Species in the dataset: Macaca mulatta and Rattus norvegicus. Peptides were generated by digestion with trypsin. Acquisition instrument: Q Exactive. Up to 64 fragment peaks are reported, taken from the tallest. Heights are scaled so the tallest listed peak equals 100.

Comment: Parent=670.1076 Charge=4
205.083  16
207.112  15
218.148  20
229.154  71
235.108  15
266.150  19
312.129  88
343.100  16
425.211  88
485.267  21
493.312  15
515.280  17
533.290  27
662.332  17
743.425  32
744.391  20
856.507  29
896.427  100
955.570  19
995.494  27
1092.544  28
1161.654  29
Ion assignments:
m/z 207.112: internal-SF-28
m/z 218.148: y(2)
m/z 235.108: internal-SF
m/z 266.150: internal-PPA
m/z 312.129: b(3)
m/z 425.211: b(4)
m/z 515.280: y(5)-18
m/z 533.290: y(5)
m/z 662.332: y(6)
m/z 896.427: y(8)
m/z 995.494: y(9)
m/z 1092.544: y(10)
Peptide call: SSHLPTEVIEKPPAVPVSFEISDAK
Chance of being right: 0.90
Chemical formula: C121H193N29O39; Monoisotopic mass: 2676.4010 Da; Precursor error: +0.1 ppm; Observed mass: 2676.401 Da